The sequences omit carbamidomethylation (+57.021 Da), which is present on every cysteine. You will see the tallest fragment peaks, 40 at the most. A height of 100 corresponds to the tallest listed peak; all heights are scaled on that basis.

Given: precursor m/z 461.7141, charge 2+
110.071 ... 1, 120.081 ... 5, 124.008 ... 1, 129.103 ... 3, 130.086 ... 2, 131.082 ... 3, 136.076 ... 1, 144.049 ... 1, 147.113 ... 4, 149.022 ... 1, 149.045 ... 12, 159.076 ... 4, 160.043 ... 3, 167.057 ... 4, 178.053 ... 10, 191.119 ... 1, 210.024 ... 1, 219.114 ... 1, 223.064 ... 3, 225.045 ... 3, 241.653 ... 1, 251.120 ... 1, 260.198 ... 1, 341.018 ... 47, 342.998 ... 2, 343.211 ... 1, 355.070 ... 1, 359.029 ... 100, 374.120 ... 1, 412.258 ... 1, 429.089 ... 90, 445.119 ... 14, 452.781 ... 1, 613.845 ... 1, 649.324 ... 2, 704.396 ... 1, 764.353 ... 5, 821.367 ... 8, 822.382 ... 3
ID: TGDEEMLK (0.90)
PTMs: none
Molecular formula: C37H63N9O16S
Mass error: +2.5 ppm
Matched intensity: 9%
Bonds covered: 5 of 7
Source protein: Transcription elongation factor A protein-like 4 (TCEAL4, Q96EI5)
Position in protein: 53-60
Species: Homo sapiens
Neutral mass: 921.414 Da
Order not shown by the fragments: E4-M6
Fragment assignments: 147.11 -> y1 +K, 260.20 -> y2 +L, 649.32 -> y5 +EEM, 764.35 -> y6 +D, 821.37 -> y7 +G, 159.08 -> b2 +TG, 129.10 -> y1-H2O, 130.09 -> y1-NH3, 131.08 -> a2

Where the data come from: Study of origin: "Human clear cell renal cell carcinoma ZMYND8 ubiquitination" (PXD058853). The analysed material came from Homo sapiens. The study asks how the ubiquitin ligase adaptor SPOP modifies ZMYND8 in clear cell renal cell carcinoma and drives mTOR inhibitor resistance. For this dataset, tagged ZMYND8 was co-expressed with ubiquitin and SPOP in 293T cells and immunopurified (anti-HA or anti-Flag) to map ubiquitination sites. Sample details: strain: HEK293T; material: cell lysate immunoprecipitate; genotype: overexpression of tagged ZMYND8, ubiquitin and SPOP. Peptides were produced with trypsin as the protease. Measured on LTQ Orbitrap Elite. Fragment peaks have been charge-reduced to 1+ wherever their charge could be determined.